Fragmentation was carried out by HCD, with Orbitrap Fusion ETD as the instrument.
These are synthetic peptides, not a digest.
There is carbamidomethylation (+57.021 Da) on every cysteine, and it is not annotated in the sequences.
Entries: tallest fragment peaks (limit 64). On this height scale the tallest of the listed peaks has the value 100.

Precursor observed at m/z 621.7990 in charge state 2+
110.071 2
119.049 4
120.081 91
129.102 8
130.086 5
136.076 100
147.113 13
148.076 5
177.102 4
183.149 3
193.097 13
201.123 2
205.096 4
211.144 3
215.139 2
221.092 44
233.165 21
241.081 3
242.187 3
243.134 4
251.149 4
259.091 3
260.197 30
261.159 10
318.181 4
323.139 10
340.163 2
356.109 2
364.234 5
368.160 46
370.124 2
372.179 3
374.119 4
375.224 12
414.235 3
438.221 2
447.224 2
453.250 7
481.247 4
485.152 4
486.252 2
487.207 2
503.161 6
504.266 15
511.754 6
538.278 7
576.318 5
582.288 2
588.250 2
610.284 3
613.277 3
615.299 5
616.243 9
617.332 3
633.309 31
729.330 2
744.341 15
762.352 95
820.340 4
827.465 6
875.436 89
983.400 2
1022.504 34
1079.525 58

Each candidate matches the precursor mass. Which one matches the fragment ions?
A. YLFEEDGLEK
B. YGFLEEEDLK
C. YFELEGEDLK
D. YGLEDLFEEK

B, which is YGFLEEEDLK.

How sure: almost certain, 99%
Fragment assignments:
mz,ion
120.081,imm(F)
129.102,y1-H2O
130.086,y1-NH3
136.076,imm(Y)
147.113,y1
177.102,GF-CO internal
193.097,a2
205.096,GF internal
215.139,LE-CO internal
221.092,b2
233.165,FL-CO internal
241.081,EE-H2O internal
242.187,y2-H2O
243.134,LE internal
259.091,EE internal
260.197,y2
261.159,FL internal
318.181,GFL internal
340.163,a3
356.109,EED-H2O internal
368.160,b3
372.179,LEE internal
374.119,EED internal
375.224,y3
438.221,y7²⁺
447.224,GFLE internal
453.250,a4
481.247,b4
486.252,y4-H2O
487.207,EEDL internal
503.161,EEED internal
504.266,y4
511.754,y8²⁺
582.288,a5
610.284,b5
615.299,y5-H2O
633.309,y5
744.341,y6-H2O
762.352,y6
875.436,y7
983.400,b8
1022.504,y8
1079.525,y9